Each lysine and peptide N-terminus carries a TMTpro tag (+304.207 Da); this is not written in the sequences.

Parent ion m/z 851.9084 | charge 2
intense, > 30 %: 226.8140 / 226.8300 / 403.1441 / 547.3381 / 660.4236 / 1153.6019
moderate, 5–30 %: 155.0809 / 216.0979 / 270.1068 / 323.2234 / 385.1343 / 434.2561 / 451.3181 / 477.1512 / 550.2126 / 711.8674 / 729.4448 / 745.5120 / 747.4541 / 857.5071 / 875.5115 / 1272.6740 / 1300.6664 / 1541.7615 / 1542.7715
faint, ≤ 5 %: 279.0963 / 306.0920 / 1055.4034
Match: ELLSQYDFPGDD 99%
Modified residues: only the fixed ones
Calculated mass: 1701.8058 Da
Share of listed intensity explained: 69%
Cleavages seen: 8 of 11
Peptide ends: one end was not made by the enzyme
Fragment annotation: 155.08 is int. PG; 216.10 is int. SQ; 270.11 is int. PGD; 279.10 is int. YD; 306.09 is y3; 385.13 is y4-H2O; 403.14 is y4; 434.26 is b1; 547.34 is b2; 550.21 is y5; 660.42 is b3; 729.44 is b4-H2O; 747.45 is b4; 857.51 is b5-H2O; 875.51 is b5; 1153.60 is b7; 1272.67 is a8; 1300.67 is b8

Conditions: enzyme=trypsin. Note that the instrument was Orbitrap Fusion Lumos.